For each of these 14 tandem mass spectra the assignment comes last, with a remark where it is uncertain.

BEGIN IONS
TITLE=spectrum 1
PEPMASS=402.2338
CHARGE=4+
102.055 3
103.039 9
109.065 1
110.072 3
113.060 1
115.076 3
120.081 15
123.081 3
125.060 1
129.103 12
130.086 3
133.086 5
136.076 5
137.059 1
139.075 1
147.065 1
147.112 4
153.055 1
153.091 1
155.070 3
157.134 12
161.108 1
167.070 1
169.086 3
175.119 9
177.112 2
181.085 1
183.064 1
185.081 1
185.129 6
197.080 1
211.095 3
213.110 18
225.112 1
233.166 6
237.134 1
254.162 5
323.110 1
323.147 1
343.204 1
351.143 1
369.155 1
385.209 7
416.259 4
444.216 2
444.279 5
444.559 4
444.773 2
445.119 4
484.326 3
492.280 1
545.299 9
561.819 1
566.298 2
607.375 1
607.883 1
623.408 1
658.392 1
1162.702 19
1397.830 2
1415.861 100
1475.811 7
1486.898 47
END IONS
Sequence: TQTLTSSIKEIKTR [0.45] or TTKIKFDDVVQAIK [0.10]
Precursor neutral mass: 1604.906 Da
Fragment ions (first sequence): 1162.702 = y10+ | 545.299 = b5+ | 175.119 = y1+ | 444.279 = y7++ | 102.055 = immonium E

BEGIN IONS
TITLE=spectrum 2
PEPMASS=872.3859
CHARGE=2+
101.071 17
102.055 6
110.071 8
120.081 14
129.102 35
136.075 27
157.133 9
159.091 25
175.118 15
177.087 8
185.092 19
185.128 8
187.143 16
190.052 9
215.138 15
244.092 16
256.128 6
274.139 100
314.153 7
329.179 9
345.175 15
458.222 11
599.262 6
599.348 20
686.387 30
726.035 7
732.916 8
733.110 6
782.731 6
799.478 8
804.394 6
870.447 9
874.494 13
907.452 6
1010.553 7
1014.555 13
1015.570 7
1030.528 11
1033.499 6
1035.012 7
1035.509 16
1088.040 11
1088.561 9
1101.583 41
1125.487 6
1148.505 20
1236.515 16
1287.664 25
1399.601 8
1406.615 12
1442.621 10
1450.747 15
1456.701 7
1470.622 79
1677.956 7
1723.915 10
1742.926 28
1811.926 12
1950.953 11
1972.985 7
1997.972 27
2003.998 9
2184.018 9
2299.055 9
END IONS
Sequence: ENDFDRLAM(ox)QYAPSA [0.90]
Chemical formula: C74H110N20O27S
Calculated mass: 1742.7570 Da
Bonds covered: 5 of 14
Precursor neutral mass: 1742.757 Da
Fragment ions: 274.139 = y3+ | 1470.622 = b12+ | 136.075 = immonium Y | 101.071 = immonium Q | 244.092 = b2+ | 1236.515 = b10+ | 345.175 = y4+ | 120.081 = immonium F | 1442.621 = a12+ | 1399.601 = b11+ | 177.087 = y2+ | 256.128 = y3-H2O+ | 102.055 = a1+

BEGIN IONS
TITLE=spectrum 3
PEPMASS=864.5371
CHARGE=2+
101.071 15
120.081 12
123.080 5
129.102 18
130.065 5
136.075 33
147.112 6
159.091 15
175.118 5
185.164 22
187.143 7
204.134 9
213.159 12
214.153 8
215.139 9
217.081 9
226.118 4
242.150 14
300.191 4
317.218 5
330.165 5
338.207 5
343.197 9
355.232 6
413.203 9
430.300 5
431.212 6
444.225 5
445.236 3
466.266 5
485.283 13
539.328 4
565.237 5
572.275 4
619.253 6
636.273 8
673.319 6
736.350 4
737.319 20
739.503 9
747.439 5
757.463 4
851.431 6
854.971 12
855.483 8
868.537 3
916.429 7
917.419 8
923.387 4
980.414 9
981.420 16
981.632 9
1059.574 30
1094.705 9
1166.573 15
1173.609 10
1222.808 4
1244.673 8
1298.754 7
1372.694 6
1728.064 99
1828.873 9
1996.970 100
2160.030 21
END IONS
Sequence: TLQYKLLEPVLLLGK [0.99]
Chemical formula: C83H142N18O21
Calculated mass: 1727.0597 Da
Bonds covered: 11 of 14
Precursor neutral mass: 1727.060 Da
Fragment ions: 1728.064 = precursor+ | 136.075 = immonium Y | 129.102 = y1-H2O+ | 101.071 = immonium Q | 981.632 = y9+ | 215.139 = b2+ | 1094.705 = y10+ | 204.134 = y2+ | 343.197 = b3+ | 739.503 = y7+ | 187.143 = a2+ | 1298.754 = b11+ | 147.112 = y1+ | 317.218 = y3+ | 747.439 = b6+ | 430.300 = y4+ | 757.463 = y13++ | 300.191 = y3-NH3+ | 1222.808 = y11+ | 868.537 = y8+

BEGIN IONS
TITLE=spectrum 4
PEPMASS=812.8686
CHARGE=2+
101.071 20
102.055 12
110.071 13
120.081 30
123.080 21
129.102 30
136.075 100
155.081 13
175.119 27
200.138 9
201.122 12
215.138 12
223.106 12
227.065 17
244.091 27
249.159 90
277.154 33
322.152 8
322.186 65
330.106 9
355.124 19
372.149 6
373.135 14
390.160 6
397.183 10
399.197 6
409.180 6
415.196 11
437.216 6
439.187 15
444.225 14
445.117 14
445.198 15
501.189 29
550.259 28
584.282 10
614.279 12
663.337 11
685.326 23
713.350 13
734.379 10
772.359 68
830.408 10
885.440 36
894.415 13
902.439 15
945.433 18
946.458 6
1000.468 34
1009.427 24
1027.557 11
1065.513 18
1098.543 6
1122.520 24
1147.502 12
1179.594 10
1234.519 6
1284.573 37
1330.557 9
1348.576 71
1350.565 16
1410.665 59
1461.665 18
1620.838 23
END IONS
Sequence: YLGGSM(ox)DLSTFDFR [0.99]
Chemical formula: C72H105N17O24S
Calculated mass: 1623.7239 Da
Bonds covered: 12 of 13
Precursor neutral mass: 1623.723 Da
Fragment ions: 136.075 = immonium Y | 249.159 = a2+ | 1348.576 = y12+ | 772.359 = y6+ | 322.186 = y2+ | 1284.573 = y12-CH4SO+ | 885.440 = y7+ | 1000.468 = y8+ | 277.154 = b2+ | 120.081 = immonium F | 175.119 = y1+ | 685.326 = y5+ | 1461.665 = y13+ | 1147.502 = y9+ | 201.122 = internal LS | 584.282 = y4+ | 1330.557 = y12-H2O+ | 1234.519 = y10+ | 437.216 = y3+

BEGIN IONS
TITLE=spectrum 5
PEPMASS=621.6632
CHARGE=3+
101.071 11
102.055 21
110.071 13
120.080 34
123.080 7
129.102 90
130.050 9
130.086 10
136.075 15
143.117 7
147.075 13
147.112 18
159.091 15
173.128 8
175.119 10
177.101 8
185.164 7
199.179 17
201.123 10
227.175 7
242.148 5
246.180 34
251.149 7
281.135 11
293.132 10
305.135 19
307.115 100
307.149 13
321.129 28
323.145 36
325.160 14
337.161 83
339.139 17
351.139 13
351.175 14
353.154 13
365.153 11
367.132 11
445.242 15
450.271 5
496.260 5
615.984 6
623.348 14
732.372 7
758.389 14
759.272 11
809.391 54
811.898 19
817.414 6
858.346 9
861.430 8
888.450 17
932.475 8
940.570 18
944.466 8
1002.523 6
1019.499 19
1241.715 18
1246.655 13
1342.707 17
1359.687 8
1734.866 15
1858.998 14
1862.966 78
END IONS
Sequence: KIFDIDEAEEAIKDVK [0.90]
Chemical formula: C83H135N19O29
Calculated mass: 1861.9673 Da
Bonds covered: 6 of 15
Precursor neutral mass: 1861.968 Da
Fragment ions: 129.102 = y1-H2O+ | 1862.966 = precursor+ | 809.391 = b14++ | 246.180 = y2+ | 120.080 = immonium F | 102.055 = immonium E | 147.112 = y1+ | 1734.866 = y15+ | 130.086 = y1-NH3+ | 1359.687 = y12+ | 932.475 = b8+ | 861.430 = b7+ | 615.984 = precursor-NH3+++

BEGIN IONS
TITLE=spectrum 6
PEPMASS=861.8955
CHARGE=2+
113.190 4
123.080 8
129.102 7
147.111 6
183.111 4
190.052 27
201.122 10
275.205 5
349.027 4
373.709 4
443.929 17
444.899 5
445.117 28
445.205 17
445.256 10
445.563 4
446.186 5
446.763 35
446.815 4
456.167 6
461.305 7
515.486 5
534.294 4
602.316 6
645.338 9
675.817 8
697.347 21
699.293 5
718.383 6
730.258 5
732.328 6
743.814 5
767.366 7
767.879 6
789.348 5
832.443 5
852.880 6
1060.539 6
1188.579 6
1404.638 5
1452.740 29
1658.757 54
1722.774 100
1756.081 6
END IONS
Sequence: (ac)-M(ox)EDTQDLNEQSVKK [0.90]
Chemical formula: C69H115N19O30S
Calculated mass: 1721.7778 Da
Bonds covered: 7 of 13
Precursor neutral mass: 1721.776 Da
Fragment ions: 1722.774 = precursor+ | 190.052 = b1+ | 645.338 = y11++ | 767.366 = y13++ | 129.102 = y1-H2O+ | 461.305 = y4+ | 147.111 = y1+ | 852.880 = precursor-H2O++ | 1060.539 = y9+ | 832.443 = y7+ | 275.205 = y2+

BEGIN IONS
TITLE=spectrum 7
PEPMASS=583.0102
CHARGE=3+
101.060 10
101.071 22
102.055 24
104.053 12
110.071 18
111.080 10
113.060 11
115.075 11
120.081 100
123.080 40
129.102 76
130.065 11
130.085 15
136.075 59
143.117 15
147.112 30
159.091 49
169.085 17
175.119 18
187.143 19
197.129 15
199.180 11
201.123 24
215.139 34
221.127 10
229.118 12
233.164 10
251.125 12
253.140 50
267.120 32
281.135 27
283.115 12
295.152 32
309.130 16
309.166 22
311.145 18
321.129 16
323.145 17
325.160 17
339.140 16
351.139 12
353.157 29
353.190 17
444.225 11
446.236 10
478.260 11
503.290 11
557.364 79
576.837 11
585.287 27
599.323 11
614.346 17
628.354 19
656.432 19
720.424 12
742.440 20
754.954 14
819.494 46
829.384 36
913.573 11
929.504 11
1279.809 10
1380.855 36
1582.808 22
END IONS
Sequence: LTNKATLWYVPLSLK [0.90]
Chemical formula: C84H135N19O21
Calculated mass: 1746.0080 Da
Bonds covered: 6 of 14
Precursor neutral mass: 1746.009 Da
Fragment ions: 557.364 = y5+ | 129.102 = y1-H2O+ | 136.075 = immonium Y | 159.091 = immonium W | 819.494 = y7+ | 215.139 = b2+ | 147.112 = y1+ | 742.440 = b7+ | 656.432 = y6+ | 187.143 = a2+ | 197.129 = b2-H2O+ | 130.085 = y1-NH3+ | 503.290 = y8++

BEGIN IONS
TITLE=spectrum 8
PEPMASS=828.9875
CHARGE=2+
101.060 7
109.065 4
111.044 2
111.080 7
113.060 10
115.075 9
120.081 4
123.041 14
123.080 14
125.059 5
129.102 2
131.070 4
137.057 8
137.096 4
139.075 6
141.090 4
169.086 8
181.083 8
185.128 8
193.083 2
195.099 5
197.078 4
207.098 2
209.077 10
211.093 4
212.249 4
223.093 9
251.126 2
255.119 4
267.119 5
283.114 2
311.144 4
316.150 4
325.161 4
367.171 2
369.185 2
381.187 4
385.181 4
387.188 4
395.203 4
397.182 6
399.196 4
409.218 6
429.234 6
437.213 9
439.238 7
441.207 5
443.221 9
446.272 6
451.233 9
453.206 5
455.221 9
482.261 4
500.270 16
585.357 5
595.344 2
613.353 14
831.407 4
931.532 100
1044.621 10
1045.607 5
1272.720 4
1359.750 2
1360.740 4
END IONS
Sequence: IALSDLIPAFQSLLR [0.90]
Chemical formula: C77H129N19O21
Calculated mass: 1655.9610 Da
Bonds covered: 6 of 14
Precursor neutral mass: 1655.960 Da
Fragment ions: 931.532 = y8+ | 500.270 = b5+ | 613.353 = b6+ | 1044.621 = y9+ | 185.128 = b2+ | 429.234 = internal LSDL | 585.357 = a6+ | 387.188 = internal ALSD | 120.081 = immonium F | 482.261 = b5-H2O+ | 316.150 = internal LSD | 1272.720 = y11+ | 1359.750 = y12+ | 595.344 = b6-H2O+

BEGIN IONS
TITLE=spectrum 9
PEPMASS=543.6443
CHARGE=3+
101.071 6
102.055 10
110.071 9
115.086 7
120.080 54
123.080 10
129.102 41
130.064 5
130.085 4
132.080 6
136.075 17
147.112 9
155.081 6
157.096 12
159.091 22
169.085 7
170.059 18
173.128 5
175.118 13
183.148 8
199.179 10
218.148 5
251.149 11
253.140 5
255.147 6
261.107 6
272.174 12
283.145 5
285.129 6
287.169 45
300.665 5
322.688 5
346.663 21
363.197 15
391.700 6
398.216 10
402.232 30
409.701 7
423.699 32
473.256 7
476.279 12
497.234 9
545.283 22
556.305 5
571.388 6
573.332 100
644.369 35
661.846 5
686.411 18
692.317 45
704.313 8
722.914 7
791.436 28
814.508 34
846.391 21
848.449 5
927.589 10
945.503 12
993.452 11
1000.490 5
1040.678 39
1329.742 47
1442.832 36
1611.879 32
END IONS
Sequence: WLIRGPLEYVPSAK [0.90]
Chemical formula: C78H121N19O19
Calculated mass: 1627.9086 Da
Bonds covered: 5 of 13
Precursor neutral mass: 1627.911 Da
Fragment ions: 1329.742 = y12+ | 287.169 = y3-H2O+ | 129.102 = y1-H2O+ | 1442.832 = y13+ | 402.232 = y4+ | 159.091 = immonium W | 136.075 = immonium Y | 272.174 = a2+ | 102.055 = immonium E | 147.112 = y1+ | 218.148 = y2+ | 130.085 = y1-NH3+

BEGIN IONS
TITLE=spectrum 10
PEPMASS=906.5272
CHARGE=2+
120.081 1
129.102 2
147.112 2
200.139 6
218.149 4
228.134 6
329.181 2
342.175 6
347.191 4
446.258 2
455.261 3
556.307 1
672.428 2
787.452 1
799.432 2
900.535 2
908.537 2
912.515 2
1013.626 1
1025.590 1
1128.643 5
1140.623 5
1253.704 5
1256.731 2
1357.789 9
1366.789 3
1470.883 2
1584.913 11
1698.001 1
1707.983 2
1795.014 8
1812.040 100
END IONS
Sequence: NINITKDLLDLLVEAK [0.50] or NLNITKDLLDLLVEAK [0.50]
Precursor neutral mass: 1811.040 Da
Fragment ions (first sequence): 1812.040 = precursor+ | 1584.913 = y14+ | 1357.789 = y12+ | 342.175 = b3+ | 228.134 = b2+ | 200.139 = a2+ | 1140.623 = b10+ | 1253.704 = b11+ | 1128.643 = y10+ | 347.191 = y3+ | 218.149 = y2+ | 1366.789 = b12+ | 455.261 = b4+ | 672.428 = y6+ | 446.258 = y4+ | 129.102 = y1-H2O+ | 147.112 = y1+ | 329.181 = y3-H2O+ | 1470.883 = y13+ | 900.535 = y8+ | 1256.731 = y11+ | 912.515 = b8+ | 799.432 = b7+ | 787.452 = y7+ | 1698.001 = y15+ | 556.307 = b5+ | 1013.626 = y9+ | 1025.590 = b9+

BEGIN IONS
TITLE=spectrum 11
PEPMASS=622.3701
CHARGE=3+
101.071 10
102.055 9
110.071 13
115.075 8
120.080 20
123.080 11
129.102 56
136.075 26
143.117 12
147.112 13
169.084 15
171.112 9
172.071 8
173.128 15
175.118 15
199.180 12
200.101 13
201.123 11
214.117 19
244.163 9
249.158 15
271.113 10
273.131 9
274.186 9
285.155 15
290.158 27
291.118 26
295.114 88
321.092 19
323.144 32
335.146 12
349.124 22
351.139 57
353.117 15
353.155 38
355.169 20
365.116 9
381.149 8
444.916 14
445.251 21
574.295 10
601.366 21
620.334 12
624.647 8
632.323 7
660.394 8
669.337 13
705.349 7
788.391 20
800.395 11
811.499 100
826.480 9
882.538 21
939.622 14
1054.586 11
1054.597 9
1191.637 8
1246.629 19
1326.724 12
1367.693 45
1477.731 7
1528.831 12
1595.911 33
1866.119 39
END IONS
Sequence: VNAAKNKTGVAPIIDVVR [0.90]
Chemical formula: C82H145N25O24
Calculated mass: 1864.0894 Da
Bonds covered: 7 of 17
Precursor neutral mass: 1864.088 Da
Fragment ions: 811.499 = y7+ | 601.366 = y5+ | 882.538 = y8+ | 214.117 = b2+ | 285.155 = b3+ | 175.118 = y1+ | 274.186 = y2+ | 1054.597 = b11+

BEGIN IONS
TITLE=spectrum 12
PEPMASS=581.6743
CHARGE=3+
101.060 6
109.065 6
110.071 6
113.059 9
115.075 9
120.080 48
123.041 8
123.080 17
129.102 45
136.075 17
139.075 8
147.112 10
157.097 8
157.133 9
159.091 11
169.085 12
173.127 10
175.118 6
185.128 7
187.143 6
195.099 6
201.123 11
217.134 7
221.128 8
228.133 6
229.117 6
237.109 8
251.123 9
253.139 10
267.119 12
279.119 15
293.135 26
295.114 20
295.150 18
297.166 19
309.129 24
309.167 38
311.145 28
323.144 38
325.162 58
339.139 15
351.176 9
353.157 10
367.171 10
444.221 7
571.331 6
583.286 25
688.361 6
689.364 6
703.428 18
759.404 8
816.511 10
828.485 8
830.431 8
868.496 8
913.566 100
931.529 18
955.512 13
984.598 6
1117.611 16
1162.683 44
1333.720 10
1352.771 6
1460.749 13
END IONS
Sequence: SPFTVGVAAPLDLSKIK [0.90]
Chemical formula: C81H135N19O23
Calculated mass: 1741.9978 Da
Bonds covered: 7 of 16
Precursor neutral mass: 1742.001 Da
Fragment ions: 913.566 = y8+ | 120.080 = immonium F | 129.102 = y1-H2O+ | 703.428 = y6+ | 147.112 = y1+ | 816.511 = y7+ | 157.097 = a2+ | 828.485 = y16++ | 759.404 = b8+ | 830.431 = b9+ | 984.598 = y9+ | 228.133 = internal GVA | 688.361 = b7+

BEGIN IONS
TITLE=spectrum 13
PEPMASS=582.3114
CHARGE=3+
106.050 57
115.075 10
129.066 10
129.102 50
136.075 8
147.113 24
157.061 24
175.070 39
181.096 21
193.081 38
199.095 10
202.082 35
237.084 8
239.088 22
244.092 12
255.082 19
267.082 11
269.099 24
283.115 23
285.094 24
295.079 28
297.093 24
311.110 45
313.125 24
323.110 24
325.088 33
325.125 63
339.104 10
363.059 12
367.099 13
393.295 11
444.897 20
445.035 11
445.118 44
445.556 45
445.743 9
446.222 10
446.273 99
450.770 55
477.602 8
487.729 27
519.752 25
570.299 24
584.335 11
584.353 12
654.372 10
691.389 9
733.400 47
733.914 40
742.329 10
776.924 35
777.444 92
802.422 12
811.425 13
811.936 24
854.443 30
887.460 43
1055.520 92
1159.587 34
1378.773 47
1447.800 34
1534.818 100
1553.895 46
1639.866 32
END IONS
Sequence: EGTTPKPKRAAVAASSSS [0.90]
Chemical formula: C72H125N23O27
Calculated mass: 1743.9115 Da
Bonds covered: 5 of 17
Precursor neutral mass: 1743.912 Da
Fragment ions: 1534.818 = b16-H2O+ | 106.050 = y1+ | 1378.773 = b14+ | 733.400 = b15++ | 175.070 = y2-H2O+ | 193.081 = y2+ | 776.924 = b16++ | 1447.800 = b15-H2O+ | 1639.866 = b17+ | 811.425 = b17-H2O++ | 654.372 = b13++

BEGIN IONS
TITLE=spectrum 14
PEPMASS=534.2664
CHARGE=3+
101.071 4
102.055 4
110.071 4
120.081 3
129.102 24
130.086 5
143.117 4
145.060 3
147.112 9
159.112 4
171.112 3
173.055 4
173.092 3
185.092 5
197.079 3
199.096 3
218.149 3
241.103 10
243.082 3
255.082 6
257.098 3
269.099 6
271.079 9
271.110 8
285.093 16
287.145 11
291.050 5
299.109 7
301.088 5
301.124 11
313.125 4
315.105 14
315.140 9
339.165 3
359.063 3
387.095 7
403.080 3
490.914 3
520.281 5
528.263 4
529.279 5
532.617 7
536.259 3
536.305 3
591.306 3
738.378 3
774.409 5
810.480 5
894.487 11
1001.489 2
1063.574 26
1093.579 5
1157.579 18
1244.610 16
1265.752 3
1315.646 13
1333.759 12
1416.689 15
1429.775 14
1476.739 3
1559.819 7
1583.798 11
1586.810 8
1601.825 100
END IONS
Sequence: (ac)-AATASPGAGRM(ox)DGKPR [0.90]
Chemical formula: C64H109N23O23S
Calculated mass: 1599.7787 Da
Bonds covered: 4 of 15
Precursor neutral mass: 1599.777 Da
Fragment ions: 1157.579 = y11+ | 1244.610 = y12+ | 1416.689 = y14+ | 1315.646 = y13+ | 185.092 = b2+ | 1093.579 = y11-CH4SO+ | 528.263 = precursor-H2O+++ | 339.165 = b4-H2O+

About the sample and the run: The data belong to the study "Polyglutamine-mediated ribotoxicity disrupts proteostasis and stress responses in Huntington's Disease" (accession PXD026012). The study's record names Homo sapiens and Mus musculus. enzyme=trypsin. Fragment peaks have been charge-reduced to 1+ wherever their charge could be determined.